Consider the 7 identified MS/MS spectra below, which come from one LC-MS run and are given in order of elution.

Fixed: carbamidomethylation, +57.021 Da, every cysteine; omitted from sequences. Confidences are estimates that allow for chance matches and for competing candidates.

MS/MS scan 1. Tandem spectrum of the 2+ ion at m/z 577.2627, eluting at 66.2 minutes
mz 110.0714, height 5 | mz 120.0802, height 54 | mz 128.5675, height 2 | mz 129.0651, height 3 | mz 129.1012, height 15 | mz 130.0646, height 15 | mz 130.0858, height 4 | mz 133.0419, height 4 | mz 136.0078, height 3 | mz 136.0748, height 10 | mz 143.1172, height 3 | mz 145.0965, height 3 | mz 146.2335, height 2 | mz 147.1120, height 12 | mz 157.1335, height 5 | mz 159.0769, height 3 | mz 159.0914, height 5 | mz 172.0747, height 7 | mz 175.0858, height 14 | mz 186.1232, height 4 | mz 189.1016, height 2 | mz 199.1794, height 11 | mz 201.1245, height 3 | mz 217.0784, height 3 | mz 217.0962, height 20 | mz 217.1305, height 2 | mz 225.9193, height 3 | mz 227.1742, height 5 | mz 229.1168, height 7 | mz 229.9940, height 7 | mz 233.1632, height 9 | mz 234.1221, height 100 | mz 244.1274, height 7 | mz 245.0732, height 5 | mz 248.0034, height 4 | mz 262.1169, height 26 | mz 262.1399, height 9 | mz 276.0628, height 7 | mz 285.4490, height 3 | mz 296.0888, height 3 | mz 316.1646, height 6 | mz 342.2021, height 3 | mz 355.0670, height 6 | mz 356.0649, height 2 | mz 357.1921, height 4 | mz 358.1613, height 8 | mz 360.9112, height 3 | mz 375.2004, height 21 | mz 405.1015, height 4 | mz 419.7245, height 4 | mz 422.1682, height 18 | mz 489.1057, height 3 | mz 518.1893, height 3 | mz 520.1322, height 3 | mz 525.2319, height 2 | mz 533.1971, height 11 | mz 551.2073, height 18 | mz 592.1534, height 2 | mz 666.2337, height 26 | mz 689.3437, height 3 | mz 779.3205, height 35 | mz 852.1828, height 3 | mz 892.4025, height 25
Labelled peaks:
mz,ion
147.11,y1
262.14,y2
422.17,y3
551.21,y4
666.23,y5
779.32,y6
892.40,y7
262.12,b2
375.20,b3
129.10,y1-H2O
130.09,y1-NH3
244.13,y2-H2O
533.20,y4-H2O
357.19,b3-H2O
234.12,a2
199.18,internal II-CO
217.08,internal DE-CO
227.17,internal II
229.12,internal ID
245.07,internal DE
276.06,internal CD
342.20,internal IID
358.16,internal IDE
518.19,internal IDEC
520.13,internal DECD
120.08,imm F
133.04,imm C(cam)
Candidate peptides:
* NFIIDECDK (confidence 99%)
PTMs: only the fixed ones | Formula: C49H76N12O18S | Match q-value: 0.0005 | Stretches of unproven order: N1-F2

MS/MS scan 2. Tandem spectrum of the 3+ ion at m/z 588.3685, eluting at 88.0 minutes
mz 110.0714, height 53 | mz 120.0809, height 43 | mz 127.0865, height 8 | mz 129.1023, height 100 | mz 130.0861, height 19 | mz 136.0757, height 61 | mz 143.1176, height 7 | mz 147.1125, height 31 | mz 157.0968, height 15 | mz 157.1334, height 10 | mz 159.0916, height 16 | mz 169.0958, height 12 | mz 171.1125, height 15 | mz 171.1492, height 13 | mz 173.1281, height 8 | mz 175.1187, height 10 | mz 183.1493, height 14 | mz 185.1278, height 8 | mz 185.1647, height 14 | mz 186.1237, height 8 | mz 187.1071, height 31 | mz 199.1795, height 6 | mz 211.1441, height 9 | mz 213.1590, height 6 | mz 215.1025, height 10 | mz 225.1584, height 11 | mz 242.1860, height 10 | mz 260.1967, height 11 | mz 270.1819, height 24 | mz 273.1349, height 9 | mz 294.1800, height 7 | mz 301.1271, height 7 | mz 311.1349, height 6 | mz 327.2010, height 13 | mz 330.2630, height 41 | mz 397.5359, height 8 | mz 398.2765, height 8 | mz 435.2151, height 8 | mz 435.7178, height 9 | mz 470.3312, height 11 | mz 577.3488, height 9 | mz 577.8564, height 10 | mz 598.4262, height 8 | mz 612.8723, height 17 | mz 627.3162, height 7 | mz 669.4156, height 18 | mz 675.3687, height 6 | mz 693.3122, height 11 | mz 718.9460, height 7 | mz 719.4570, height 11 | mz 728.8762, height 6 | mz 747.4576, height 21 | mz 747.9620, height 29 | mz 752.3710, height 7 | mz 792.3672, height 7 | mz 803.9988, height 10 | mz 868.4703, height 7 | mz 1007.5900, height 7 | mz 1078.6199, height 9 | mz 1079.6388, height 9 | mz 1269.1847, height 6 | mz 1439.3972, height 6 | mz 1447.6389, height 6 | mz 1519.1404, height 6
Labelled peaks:
mz,ion
147.11,y1
260.20,y2
470.33,y4
598.43,y5
577.35,y11^2
612.87,y12^2
669.42,y13^2
718.95,y14^2
747.46,y15^2
804.00,y16^2
157.10,b2
270.18,b3
327.20,b4
130.09,y1-NH3
1079.64,y10-NH3
129.10,a2
242.19,a3
747.96,y15^2 M+1
Candidate peptides:
* GVIGVIAGGGRIDKPLLK (confidence 99%)
PTMs: none | Formula: C80H143N23O21 | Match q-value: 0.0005 | Stretches of unproven order: G1-V2, G8-D13, P15-L16

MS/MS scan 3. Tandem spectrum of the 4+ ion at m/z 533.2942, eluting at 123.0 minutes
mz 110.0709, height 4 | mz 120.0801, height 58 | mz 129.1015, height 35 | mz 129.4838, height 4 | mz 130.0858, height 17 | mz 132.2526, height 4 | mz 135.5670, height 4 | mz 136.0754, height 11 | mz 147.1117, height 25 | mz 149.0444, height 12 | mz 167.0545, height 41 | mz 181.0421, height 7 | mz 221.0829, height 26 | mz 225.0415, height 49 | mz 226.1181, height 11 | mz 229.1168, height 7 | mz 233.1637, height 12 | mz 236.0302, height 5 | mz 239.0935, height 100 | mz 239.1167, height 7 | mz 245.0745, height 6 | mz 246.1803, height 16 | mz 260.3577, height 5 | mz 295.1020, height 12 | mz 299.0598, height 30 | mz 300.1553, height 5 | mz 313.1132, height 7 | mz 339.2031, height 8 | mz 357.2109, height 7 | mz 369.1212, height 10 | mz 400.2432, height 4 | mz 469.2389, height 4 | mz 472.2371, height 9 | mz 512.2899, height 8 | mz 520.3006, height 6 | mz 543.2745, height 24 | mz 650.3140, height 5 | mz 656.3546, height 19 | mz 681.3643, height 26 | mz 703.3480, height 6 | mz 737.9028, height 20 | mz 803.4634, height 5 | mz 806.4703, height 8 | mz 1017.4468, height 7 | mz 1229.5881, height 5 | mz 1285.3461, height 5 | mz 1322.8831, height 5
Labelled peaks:
mz,ion
147.11,y1
246.18,y2
681.36,y12^2
737.90,y13^2
357.21,b3
472.24,b4
543.27,b5
656.35,b6
520.30,b9^2
129.10,y1-H2O
130.09,y1-NH3
226.12,b2-H2O
339.20,b3-H2O
300.16,internal LDA
512.29,internal NRIQ
120.08,imm F
Candidate peptides:
* DKLDALINRIQFGGDEVVK (confidence 90%)
PTMs: none | Formula: C94H156N26O30 | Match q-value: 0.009 | Stretches of unproven order: D1-L3, N8-R9, I10-V17

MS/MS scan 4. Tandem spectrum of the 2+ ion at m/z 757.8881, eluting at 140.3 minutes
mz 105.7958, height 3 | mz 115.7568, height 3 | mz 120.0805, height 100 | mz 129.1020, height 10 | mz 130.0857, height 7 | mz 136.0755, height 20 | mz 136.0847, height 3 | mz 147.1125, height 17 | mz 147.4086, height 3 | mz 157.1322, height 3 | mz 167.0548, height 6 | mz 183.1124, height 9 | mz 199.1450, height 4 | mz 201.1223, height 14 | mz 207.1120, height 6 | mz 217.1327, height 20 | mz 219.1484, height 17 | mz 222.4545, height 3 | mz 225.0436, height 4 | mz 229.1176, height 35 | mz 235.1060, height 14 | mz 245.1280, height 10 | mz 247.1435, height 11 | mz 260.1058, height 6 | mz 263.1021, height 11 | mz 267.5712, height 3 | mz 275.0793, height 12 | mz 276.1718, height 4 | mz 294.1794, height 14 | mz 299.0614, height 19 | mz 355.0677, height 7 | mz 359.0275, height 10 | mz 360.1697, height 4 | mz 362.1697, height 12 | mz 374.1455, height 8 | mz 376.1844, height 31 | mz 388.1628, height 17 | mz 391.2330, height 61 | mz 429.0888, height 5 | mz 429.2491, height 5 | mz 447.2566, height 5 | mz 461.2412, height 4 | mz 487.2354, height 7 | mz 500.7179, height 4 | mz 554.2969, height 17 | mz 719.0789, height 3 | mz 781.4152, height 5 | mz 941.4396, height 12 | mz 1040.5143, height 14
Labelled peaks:
mz,ion
147.11,y1
294.18,y2
391.23,y3
554.30,y4
781.42,y6
941.44,y7
1040.51,y8
229.12,b2
376.18,b3
129.10,y1-H2O
130.09,y1-NH3
201.12,a2
199.15,internal VV
217.13,internal PF-CO
219.15,internal FV-CO
235.11,internal DF-CO
245.13,internal PF
247.14,internal FV
260.11,internal VC
263.10,internal DF
275.08,internal CN
362.17,internal DFV
374.15,internal VCN
388.16,internal CNL
120.08,imm F
136.08,imm Y
Candidate peptides:
* IDFVVCNLYPFK (confidence 99%)
PTMs: only the fixed ones | Formula: C73H107N15O18S | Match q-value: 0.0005 | Stretches of unproven order: I1-D2, N7-L8

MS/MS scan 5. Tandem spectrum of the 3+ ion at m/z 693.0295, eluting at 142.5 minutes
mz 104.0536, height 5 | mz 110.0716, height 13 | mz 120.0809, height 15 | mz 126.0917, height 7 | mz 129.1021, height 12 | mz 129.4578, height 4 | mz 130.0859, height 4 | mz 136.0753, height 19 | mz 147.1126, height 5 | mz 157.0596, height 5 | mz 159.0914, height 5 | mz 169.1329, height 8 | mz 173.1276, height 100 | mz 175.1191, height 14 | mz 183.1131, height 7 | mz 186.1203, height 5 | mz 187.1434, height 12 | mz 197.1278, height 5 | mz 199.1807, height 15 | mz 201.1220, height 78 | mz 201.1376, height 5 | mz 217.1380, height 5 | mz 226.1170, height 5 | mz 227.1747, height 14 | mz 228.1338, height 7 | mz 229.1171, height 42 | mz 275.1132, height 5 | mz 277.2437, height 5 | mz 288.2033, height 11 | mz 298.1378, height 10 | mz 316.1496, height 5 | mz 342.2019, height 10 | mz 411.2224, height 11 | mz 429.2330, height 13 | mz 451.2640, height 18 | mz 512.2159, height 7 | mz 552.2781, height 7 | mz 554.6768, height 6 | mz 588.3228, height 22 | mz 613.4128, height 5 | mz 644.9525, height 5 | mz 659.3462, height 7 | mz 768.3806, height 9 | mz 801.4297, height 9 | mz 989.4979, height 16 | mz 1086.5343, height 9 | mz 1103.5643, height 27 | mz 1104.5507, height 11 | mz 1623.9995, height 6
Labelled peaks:
mz,ion
175.12,y1
288.20,y2
451.26,y3
588.32,y4
801.43,y6
989.50,y8
1103.56,y9
552.28,y9^2
659.35,y11^2
768.38,y13^2
201.12,b2
429.23,b4
1086.53,y9-NH3
183.11,b2-H2O
411.22,b4-H2O
173.13,a2
199.18,internal LI-CO
227.17,internal LI
228.13,internal IN
229.12,internal ID
342.20,internal LID
104.05,imm M
110.07,imm H
136.08,imm Y
Candidate peptides:
* SLIDLM[+15.9949]ATINSTNVHYIR (confidence 98%)
PTMs: oxidation on M6 | Formula: C90H149N25O29S | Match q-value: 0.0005 | Stretches of unproven order: S1-L2, I3-D4, M6-A7, T8-I9, S11-T12, N13-V14

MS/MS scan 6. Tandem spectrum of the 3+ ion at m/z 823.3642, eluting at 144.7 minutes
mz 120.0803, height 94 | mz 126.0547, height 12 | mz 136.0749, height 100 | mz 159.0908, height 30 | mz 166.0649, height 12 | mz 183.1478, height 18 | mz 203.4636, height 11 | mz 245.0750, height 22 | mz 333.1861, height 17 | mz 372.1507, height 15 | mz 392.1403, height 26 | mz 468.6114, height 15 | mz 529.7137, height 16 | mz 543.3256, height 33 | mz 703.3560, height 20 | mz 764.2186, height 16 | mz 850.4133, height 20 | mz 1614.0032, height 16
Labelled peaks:
mz,ion
333.19,y2
543.33,y4
703.36,y5
850.41,y6
245.08,b2
392.14,b3
120.08,imm F
136.07,imm Y
159.09,imm W
Candidate peptides:
* EDFLQQNGYSSYDAFCPIWK (confidence 90%)
PTMs: only the fixed ones | Formula: C113H154N26O35S | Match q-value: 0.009 | Stretches of unproven order: E1-D2, L4-A14, P17-I18, W19-K20

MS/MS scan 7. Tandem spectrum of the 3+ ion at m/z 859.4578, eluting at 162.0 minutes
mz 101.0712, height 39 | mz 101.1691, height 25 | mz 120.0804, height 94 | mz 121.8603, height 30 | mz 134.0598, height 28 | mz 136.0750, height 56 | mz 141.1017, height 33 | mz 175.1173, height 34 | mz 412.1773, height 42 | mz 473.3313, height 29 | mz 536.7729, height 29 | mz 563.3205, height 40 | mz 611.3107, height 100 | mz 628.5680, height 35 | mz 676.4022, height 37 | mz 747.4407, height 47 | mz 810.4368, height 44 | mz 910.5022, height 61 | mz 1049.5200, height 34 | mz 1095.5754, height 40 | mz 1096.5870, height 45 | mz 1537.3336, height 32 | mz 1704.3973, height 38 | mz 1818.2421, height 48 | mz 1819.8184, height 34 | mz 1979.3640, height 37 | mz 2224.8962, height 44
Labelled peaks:
mz,ion
175.12,y1
563.32,y4
676.40,y5
747.44,y6
910.50,y7
1095.58,y9
810.44,b8
611.31,b12^2
412.18,internal PAQD
120.08,imm F
136.08,imm Y
1096.59,y9 M+1
Candidate peptides:
* PGVSVRDVPAQDFINAYALFLQR (confidence 90%)
PTMs: none | Formula: C118H182N32O33 | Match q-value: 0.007 | Stretches of unproven order: P1-V8, P9-D12, F13-I14, N15-A16, F20-Q22

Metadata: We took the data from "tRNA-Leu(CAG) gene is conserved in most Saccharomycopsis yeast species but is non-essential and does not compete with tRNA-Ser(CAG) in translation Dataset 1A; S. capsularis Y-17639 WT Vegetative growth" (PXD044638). In terms of species, the sample is from Saccharomycopsis capsularis. Sample conditions: strain: NRRL Y-17639; genotype: wild type; material: cells; medium: YPD agar; time: vegetative growth, 3 days. The proteins had been digested by trypsin. The spectra come from Q Exactive, and fragmentation was by HCD.